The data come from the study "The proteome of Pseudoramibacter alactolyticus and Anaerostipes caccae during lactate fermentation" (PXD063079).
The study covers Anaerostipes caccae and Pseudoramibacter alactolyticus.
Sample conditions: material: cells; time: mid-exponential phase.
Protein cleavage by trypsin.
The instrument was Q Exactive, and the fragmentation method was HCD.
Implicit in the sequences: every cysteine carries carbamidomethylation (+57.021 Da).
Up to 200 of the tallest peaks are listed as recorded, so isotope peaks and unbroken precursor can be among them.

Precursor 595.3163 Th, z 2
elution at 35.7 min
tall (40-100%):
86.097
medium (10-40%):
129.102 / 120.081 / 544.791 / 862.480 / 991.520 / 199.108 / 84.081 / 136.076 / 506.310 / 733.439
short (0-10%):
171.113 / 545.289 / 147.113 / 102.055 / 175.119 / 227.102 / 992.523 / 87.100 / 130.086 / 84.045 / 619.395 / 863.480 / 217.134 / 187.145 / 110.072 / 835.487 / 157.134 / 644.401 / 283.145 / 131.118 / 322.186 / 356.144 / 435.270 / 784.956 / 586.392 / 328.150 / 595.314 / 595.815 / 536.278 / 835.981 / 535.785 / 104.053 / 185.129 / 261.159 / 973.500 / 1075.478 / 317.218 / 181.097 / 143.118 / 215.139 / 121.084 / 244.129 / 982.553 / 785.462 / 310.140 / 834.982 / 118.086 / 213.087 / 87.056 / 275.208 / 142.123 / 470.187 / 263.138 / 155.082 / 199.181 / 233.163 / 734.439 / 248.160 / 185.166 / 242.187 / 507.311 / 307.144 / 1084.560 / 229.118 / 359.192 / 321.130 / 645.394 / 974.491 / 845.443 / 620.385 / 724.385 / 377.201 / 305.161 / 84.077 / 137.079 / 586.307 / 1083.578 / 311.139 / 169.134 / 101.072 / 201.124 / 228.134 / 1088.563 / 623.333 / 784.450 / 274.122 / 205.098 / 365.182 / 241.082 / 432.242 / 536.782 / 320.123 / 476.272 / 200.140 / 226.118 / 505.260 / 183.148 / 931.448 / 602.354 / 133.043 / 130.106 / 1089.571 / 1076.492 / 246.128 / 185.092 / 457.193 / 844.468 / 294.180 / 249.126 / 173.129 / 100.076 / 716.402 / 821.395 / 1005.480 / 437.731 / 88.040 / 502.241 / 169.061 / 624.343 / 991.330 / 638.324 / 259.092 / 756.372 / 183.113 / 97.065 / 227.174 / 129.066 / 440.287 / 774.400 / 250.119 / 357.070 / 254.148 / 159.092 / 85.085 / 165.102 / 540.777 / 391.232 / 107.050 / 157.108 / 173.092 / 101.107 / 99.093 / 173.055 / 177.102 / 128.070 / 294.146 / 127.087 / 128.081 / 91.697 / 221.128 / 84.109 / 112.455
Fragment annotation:
y1 +R	175.119
y2 +F	322.186
y3 +L	435.270
y4 +A	506.310
y5 +L	619.395
y6 +N	733.439
y7 +E	862.480
y8 +E	991.520
y9 +P	1088.563
y9^2	544.791
b2 +TP	199.108
b3 +E	328.150
b4 +E	457.193
y1-H2O	157.108
y2-NH3	305.161
y6-NH3	716.402
y7-H2O	844.468
y7-NH3	845.443
y8-H2O	973.500
y8-NH3	974.491
y9-H2O^2	535.785
y9-NH3^2	536.278
b2-H2O	181.097
b3-H2O	310.140
a2	171.113
prec-H2O^2	586.307
prec^2	595.314
int. LA-CO	157.134
int. LA	185.129
int. NL-CO	200.140
int. PE	227.102
int. NL	228.134
int. LF-CO	233.163
int. EE-H2O	241.082
int. EE	259.092
int. LF	261.159
int. PEE	356.144
int. PEEN	470.187
imm. E-H2O	84.045
imm. L/I	86.097
imm. N	87.056
imm. E	102.055
imm. F	120.081
imm. L/I isotope	87.100
imm. F isotope	121.084
y4 isotope	507.311
y9-NH3^2 isotope	536.782
y9^2 isotope	545.289
prec^2 isotope	595.815
y6 isotope	734.439
y7 isotope	863.480
y8 isotope	992.523
y9 isotope	1089.571
Candidate sequences:
1) TPEENLALFR, very strong
Modifications: none | Chemical formula: C53H84N14O17 | Calculated monoisotopic mass: 1188.6139 Da | Intensity explained: 59% | Cleavages seen: 9 of 9 | Source protein: Glutamine--tRNA ligase (glnS, B0MGP1) | Species: Anaerostipes caccae | Precursor neutral mass: 1188.618 Da | Order not shown by the fragments: none